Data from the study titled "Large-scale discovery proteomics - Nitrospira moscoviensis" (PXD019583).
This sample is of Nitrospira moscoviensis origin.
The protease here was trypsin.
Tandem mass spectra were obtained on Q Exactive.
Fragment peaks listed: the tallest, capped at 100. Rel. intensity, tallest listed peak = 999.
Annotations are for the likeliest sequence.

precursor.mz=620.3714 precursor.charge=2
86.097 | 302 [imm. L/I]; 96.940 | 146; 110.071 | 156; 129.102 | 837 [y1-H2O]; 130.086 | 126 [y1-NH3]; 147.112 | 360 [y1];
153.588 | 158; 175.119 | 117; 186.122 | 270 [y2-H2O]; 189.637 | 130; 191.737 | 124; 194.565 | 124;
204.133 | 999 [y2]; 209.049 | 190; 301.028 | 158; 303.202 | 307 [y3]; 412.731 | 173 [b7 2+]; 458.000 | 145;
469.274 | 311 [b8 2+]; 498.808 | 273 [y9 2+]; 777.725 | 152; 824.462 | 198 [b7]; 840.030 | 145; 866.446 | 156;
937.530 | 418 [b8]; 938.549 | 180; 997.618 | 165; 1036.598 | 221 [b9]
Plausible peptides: {"KDERPVVLVGK": "99%"}
Elemental formula: C55H98N16O16
Calculated monoisotopic mass: 1238.7347 Da
Share of listed intensity explained: 68%
Backbone bonds with an ion: 5 of 10
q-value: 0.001
Species: Nitrospira moscoviensis